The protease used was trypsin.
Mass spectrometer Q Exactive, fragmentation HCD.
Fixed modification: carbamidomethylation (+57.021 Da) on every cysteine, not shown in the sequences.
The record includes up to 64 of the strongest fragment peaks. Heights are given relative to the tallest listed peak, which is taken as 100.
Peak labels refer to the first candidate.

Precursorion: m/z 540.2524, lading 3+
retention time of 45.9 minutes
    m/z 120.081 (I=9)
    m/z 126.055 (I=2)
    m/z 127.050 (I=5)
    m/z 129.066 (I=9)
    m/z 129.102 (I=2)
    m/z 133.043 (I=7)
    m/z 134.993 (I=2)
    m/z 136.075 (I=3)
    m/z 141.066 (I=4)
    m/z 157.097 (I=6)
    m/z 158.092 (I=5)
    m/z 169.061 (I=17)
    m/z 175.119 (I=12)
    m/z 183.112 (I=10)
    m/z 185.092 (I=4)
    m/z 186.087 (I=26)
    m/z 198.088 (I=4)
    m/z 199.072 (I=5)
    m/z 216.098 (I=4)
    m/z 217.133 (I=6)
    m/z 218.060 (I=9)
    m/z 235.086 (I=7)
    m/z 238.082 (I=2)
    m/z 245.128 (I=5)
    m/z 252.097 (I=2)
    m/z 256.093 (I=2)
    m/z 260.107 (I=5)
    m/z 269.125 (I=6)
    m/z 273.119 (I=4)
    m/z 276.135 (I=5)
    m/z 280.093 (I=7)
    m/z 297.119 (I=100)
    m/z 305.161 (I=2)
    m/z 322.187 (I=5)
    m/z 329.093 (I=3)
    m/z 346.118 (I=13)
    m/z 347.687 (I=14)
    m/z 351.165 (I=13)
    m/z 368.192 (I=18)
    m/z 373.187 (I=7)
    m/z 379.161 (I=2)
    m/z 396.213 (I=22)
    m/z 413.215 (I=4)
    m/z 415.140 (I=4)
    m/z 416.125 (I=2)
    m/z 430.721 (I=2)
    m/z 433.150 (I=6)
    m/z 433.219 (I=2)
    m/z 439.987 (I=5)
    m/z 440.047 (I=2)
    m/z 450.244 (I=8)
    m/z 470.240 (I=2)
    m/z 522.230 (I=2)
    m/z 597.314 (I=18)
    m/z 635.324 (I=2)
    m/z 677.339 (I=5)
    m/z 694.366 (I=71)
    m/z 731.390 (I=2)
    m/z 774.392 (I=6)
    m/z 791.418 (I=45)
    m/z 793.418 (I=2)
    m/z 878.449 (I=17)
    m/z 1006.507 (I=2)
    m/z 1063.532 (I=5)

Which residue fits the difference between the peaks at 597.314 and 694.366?
A gap of 97.052 fits proline (P), residue mass 97.053.

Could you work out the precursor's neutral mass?
In daltons, 1617.735, from (m/z − 1.00728) × 3.

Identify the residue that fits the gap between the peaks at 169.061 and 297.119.
The separation is 128.058, consistent with glutamine (Q) at residue mass 128.059.

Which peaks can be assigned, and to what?
y1 +R (175.12); y2 +F (322.19); y3 +Q (450.24); y4 +F (597.31); y5 +P (694.37); y5^2 (347.69); y6 +P (791.42); y6^2 (396.21); y7 +S (878.45); y8 +Q (1006.51); y9 +G (1063.53); b2 +[-17.0265]-QG (169.06); b3 +Q (297.12); y1-NH3 (158.09); y2-NH3 (305.16); y3-NH3 (433.22); y5-NH3 (677.34); y6-NH3 (774.39); y7-H2O^2 (430.72); b3-NH3 (280.09); b4-NH3 (379.16); a2 (141.07); a3 (269.13); int(SP-CO) (157.10); int(SP) (185.09); int(GQ) (186.09); int(QS-H2O) (198.09); int(QS) (216.10); int(PF-CO) (217.13); int(CG) (218.06); int(PF) (245.13); int(VC) (260.11); int(GQS) (273.12); int(FQ) (276.14); int(CGQ) (346.12); int(PFQ) (373.19); int(CGQS) (433.15); int(PPFQ) (470.24); F immonium (120.08); C(cam) immonium (133.04)

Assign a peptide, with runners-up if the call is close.
[-17.0265]-QGQVCGQSPPFQFR (99%)

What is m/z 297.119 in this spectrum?
m/z 297.119: b3, the first 3 residues (QGQ), charge 1+.

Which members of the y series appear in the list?
y1, y2, y3, y4, y5, y6, y7, y8 and y9.

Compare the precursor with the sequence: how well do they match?
The computed m/z is 540.2525; the error is therefore -0.3 ppm.

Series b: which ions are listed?
b2 and b3.